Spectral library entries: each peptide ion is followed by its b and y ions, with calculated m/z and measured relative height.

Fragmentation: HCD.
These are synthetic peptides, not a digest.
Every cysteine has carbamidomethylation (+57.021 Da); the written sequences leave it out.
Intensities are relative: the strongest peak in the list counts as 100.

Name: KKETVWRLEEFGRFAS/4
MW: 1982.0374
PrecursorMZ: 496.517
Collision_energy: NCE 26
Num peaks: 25
106.050 30 y1
129.102 20 b2²⁺
177.087 4 y2
257.197 3 b2
293.682 12 b5²⁺
342.677 21 y6²⁺
386.721 2 b6²⁺
390.893 6 b9³⁺
433.907 17 b10³⁺
480.257 6 y4
487.287 7 b4
499.593 2 y12³⁺
537.278 84 y5
553.970 9 b13³⁺
585.835 23 b9²⁺
602.993 14 b14³⁺
606.312 10 y10²⁺
618.988 3 y15³⁺
626.672 83 b15³⁺
650.356 93 b10²⁺
684.346 31 y6
699.352 100 y11²⁺
723.891 2 b11²⁺
748.886 3 y12²⁺
813.389 5 y7

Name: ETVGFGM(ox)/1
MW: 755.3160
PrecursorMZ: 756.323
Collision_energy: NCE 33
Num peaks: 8
166.053 40 y1
223.075 100 y2
231.098 10 b2
330.166 2 b3
370.143 30 y3
387.187 10 b4
427.165 20 y4
526.233 15 y5

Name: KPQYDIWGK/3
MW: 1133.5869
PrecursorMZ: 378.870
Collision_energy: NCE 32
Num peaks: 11
147.113 60 y1
204.134 100 y2
226.155 69 b2
259.142 7 b4²⁺
354.214 56 b3
390.214 92 y3
503.298 20 y4
517.277 19 b4
618.325 6 y5
632.304 85 b5
745.388 9 b6

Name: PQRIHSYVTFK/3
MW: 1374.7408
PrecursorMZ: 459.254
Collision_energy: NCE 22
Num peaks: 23
147.113 45 y1
226.119 4 b2
248.156 4 b4²⁺
294.181 17 y2
316.685 100 b5²⁺
360.201 34 b6²⁺
372.700 7 y6²⁺
382.220 4 b3
395.229 13 y3
441.229 22 y7²⁺
441.733 36 b7²⁺
491.267 31 b8²⁺
494.297 22 y4
495.304 11 b4
541.791 80 b9²⁺
575.822 29 y9²⁺
615.325 38 b10²⁺
632.363 20 b5
639.851 90 y10²⁺
657.361 23 y5
719.395 5 b6
744.393 56 y6
881.452 4 y7

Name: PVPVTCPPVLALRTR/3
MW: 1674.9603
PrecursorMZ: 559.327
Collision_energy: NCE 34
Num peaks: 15
175.119 4 y1
197.128 26 b2
276.167 1 y2
294.181 2 b3
463.301 3 y8²⁺
494.297 12 b5
511.827 40 y9²⁺
591.842 15 y10²⁺
642.366 74 y11²⁺
691.900 22 y12²⁺
729.473 2 y6
740.427 100 y13²⁺
789.961 2 y14²⁺
925.594 3 y8
1022.647 7 y9